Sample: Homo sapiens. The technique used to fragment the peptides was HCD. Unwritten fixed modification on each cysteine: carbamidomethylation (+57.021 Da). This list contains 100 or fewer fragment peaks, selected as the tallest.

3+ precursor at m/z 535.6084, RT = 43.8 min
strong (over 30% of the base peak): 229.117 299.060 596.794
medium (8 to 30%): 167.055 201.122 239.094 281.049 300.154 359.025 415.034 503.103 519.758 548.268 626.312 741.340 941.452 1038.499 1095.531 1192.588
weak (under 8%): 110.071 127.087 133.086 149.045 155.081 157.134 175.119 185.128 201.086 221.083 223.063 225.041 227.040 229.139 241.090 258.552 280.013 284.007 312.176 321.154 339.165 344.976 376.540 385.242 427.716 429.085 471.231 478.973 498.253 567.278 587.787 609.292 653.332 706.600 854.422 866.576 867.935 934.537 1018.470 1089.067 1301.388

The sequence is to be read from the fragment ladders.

Precursor m/z 535.6084 at 3+ works out to 1603.803 Da neutral mass.

y series | from C-terminus | start H2O + H+ (19.018):
y1 175.119: +156.101 = R
y2 312.176: +137.057 = H
y3 498.253: +186.077 = W
y4 626.312: +128.059 = Q
y5 741.340: +115.028 = D
y6 854.422: +113.082 = L/I
y7 941.452: +87.030 = S
y8 1038.499: +97.047 = P
y9 1095.531: +57.032 = G
y10 1192.588: +97.057 = P
Last y ion to whole peptide (MH+): 412.22 = an unassigned stretch

b series, read from the N-terminus, starting from a proton (1.007):
b2 229.117: +228.110 = a gap that could be D + L/I, or E + V, or M + P
b3 300.154: +71.037 = A

b 300.154 plus y 1192.588 differs from the neutral mass plus two protons by 113.08 = L/I

Reading, N- to C-terminus: <228.110>ALPGPSLDQWHR (unresolved stretches are given as masses). Each L may be isoleucine.

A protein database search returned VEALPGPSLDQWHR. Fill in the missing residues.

- VE: calculated 228.111, observed 228.110
Its calculated mass is 1603.811 Da, and the precursor gives 1603.803.

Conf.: firm, 99%
Fragment assignments: 110.071 -> imm. H | 127.087 -> int. PG-CO | 155.081 -> int. PG | 157.134 -> int. AL-CO | 175.119 -> y(1) | 185.128 -> int. AL | 201.086 -> int. EA | 201.122 -> a(2) | 229.117 -> b(2) | 300.154 -> b(3) | 312.176 -> y(2) | 339.165 -> int. PGPS | 427.716 -> y(6)++ | 471.231 -> y(7)++ | 498.253 -> y(3) | 519.758 -> y(8)++ | 548.268 -> y(9)++ | 567.278 -> int. PGPSLD | 587.787 -> y(10)-H2O++ | 596.794 -> y(10)++ | 609.292 -> y(4)-NH3 | 626.312 -> y(4) | 653.332 -> y(11)++ | 741.340 -> y(5) | 854.422 -> y(6) | 941.452 -> y(7) | 1038.499 -> y(8) | 1095.531 -> y(9) | 1192.588 -> y(10)